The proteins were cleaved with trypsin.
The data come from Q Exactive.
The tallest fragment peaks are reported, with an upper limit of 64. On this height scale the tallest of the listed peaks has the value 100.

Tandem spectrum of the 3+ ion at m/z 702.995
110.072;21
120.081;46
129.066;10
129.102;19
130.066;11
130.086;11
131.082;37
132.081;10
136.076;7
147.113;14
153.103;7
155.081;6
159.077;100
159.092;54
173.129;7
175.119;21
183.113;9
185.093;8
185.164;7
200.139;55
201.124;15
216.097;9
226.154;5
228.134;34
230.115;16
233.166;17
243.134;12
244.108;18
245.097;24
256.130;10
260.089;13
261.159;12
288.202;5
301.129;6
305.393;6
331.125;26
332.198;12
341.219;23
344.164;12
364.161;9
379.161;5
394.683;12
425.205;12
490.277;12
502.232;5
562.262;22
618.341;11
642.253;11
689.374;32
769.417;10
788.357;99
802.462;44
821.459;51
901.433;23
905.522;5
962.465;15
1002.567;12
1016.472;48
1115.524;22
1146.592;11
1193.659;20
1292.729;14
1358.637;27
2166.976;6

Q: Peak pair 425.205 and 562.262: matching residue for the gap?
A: The step is 137.057; histidine (H) has residue mass 137.059 and matches it.

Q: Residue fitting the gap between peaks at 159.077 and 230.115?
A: The match is alanine (A): gap 71.038, residue mass 71.037.

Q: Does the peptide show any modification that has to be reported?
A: No, none to report.

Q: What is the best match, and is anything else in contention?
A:
* TGAGSDFLGWVDLPEHYDK (prob. 99%)

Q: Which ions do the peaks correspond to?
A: immonium H (110.07); immonium F (120.08); int(GA) (129.07); y1-H2O (129.10); y1-NH3 (130.09); a2 (131.08); immonium Y (136.08); y1 (147.11); b2 (159.08); immonium W (159.09); int(AGS) (216.10); b3 (230.12); int(FL-CO) (233.17); int(GW) (244.11); int(GSD) (260.09); int(FL) (261.16); int(HY) (301.13); int(AGSD) (331.13); int(PEH) (364.16); y6++ (394.68); y3 (425.21); y4 (562.26); int(PEHYD) (642.25); y6 (788.36); y7 (901.43); y8 (1016.47); y11 (1358.64)

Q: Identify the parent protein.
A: Glucose-6-phosphate isomerase (pgi, P80860), residues 38 to 56.

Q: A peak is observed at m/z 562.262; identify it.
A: The identity of the m/z 562.262 peak is y4: the last 4 residues (HYDK), charge 1+.